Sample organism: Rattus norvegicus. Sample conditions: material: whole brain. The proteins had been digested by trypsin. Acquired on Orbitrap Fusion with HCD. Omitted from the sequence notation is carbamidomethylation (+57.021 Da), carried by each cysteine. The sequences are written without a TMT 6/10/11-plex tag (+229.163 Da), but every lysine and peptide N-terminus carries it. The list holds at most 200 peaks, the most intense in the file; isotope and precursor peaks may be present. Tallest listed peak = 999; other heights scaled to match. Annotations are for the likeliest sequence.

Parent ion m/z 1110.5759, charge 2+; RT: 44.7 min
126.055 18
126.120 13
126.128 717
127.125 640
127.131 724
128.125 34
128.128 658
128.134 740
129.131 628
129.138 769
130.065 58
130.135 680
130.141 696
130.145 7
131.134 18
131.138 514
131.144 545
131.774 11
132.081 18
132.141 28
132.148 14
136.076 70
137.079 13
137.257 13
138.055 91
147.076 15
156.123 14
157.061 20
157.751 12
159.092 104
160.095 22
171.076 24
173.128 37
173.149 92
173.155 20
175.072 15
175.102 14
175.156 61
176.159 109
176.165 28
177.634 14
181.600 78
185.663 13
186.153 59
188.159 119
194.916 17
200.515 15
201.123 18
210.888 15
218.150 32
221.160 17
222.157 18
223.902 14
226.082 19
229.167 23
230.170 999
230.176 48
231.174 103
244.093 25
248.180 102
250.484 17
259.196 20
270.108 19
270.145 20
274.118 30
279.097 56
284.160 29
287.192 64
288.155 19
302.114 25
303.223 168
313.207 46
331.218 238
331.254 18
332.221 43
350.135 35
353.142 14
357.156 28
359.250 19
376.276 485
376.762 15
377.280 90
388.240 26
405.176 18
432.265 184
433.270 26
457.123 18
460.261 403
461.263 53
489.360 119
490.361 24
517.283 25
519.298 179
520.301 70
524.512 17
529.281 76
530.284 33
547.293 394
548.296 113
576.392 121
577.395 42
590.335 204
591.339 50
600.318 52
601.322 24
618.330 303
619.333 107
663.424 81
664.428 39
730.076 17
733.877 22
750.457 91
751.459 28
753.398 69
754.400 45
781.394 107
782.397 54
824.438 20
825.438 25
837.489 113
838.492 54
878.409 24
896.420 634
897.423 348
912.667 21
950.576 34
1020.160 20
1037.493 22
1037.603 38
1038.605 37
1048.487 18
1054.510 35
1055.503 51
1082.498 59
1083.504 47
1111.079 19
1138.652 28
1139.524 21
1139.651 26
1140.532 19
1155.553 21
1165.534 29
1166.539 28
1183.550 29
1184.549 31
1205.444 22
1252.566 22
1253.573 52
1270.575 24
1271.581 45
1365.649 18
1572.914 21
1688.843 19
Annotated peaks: 376.28 y1, 489.36 y2, 576.39 y3, 663.42 y4, 750.46 y5, 837.49 y6, 950.58 y7, 1037.60 y8, 1138.65 y9, 331.22 b1, 460.26 b2, 547.29 b3, 618.33 b4, 781.39 b5, 896.42 b6, 1082.50 b7, 1183.55 b8, 1270.58 b9, 359.25 y1-NH3, 529.28 b3-H2O, 600.32 b4-H2O, 878.41 b6-H2O, 1165.53 b8-H2O, 1252.57 b9-H2O, 1365.65 b10-H2O, 303.22 a1, 432.27 a2, 590.34 a4, 753.40 a5, 1054.51 a7, 1155.55 a8, 147.08 int(SS-CO), 157.06 int(SS-H2O), 173.13 int(SL-CO), 175.07 int(SS), 201.12 int(SL), 270.15 int(SLS-H2O), 274.12 int(DW-CO), 279.10 int(YD), 288.16 int(SLS), 302.11 int(DW), 350.14 int(AYD), 136.08 Y immonium, 159.09 W immonium, 230.17 intact tag, 126.12 reporter ion, 126.13 reporter ion, 127.13 reporter ion, 127.13 reporter ion, 128.13 reporter ion, 128.13 reporter ion, 128.13 reporter ion, 129.13 reporter ion, 129.14 reporter ion, 130.14 reporter ion, 130.14 reporter ion, 130.15 reporter ion, 131.13 reporter ion, 131.14 reporter ion, 131.14 reporter ion, 137.08 Y immonium isotope, 160.10 W immonium isotope, 231.17 intact tag isotope, 332.22 b1 isotope, 377.28 y1 isotope, 433.27 a2 isotope, 461.26 b2 isotope, 490.36 y2 isotope, 530.28 b3-H2O isotope, 548.30 b3 isotope, 577.40 y3 isotope, 591.34 a4 isotope, 601.32 b4-H2O isotope, 619.33 b4 isotope, 664.43 y4 isotope, 751.46 y5 isotope, 754.40 a5 isotope, 782.40 b5 isotope, 838.49 y6 isotope, 897.42 b6 isotope, 1038.61 y8 isotope, 1083.50 b7 isotope, 1139.65 y9 isotope, 1166.54 b8-H2O isotope, 1184.55 b8 isotope
Proposed sequence: TESAYDWTSLSSSSIK
Confidence: almost certain
Modifications: only the fixed ones
Calculated monoisotopic mass: 2219.1363 Da
Precursor mass error: +0.4 ppm
Protein: Ras association (RalGDS/AF-6) and pleckstrin homology domains 1 (Raph1, A0A8I6A272)
Protein positions: 573-588
Species: Rattus norvegicus
Neutral mass: 2219.137 Da
Order not fixed by the main ion series: none